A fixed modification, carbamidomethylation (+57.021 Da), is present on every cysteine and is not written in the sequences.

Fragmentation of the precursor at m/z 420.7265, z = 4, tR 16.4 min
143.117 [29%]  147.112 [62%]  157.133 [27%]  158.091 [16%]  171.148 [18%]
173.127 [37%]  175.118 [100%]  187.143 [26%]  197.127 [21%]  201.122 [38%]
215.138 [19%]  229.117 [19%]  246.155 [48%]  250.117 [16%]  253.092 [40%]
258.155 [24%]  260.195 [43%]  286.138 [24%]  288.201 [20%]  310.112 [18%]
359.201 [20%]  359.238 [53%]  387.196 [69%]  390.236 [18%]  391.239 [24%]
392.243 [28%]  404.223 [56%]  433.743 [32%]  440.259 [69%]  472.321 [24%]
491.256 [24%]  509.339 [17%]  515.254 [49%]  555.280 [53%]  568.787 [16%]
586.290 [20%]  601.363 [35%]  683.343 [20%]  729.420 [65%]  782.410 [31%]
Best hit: RTEQALDHQELIAR
Estimated confidence: 99%
Modifications: none
Chemical formula: C70H118N24O24
Calculated monoisotopic mass: 1678.8751 Da
Share of listed intensity explained: 49%
Bond coverage: 12 of 13
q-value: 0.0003
Observed mass: 1678.877 Da
Order taken from the database: R1-T2
Assignments: 158.091 y1-NH3 | 175.118 y1 | 201.122 int LD-CO | 229.117 int LD | 246.155 y2 | 253.092 int DH | 258.155 b2 | 359.201 a3 | 359.238 y3 | 387.196 b3 | 433.743 y7++ | 472.321 y4 | 491.256 y8++ | 515.254 b4 | 586.290 b5 | 601.363 y5 | 729.420 y6

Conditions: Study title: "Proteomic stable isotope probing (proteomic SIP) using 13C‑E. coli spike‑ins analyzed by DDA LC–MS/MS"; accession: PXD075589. Recorded for this sample: organism: mouse gut microbiome with Escherichia coli spike-in; material: feces peptides spiked with E. coli peptides; treatment: 13C-labeled E. coli peptide spike-in; dose: 50 atom% 13C. Digest: trypsin. Setup: Orbitrap Fusion, HCD.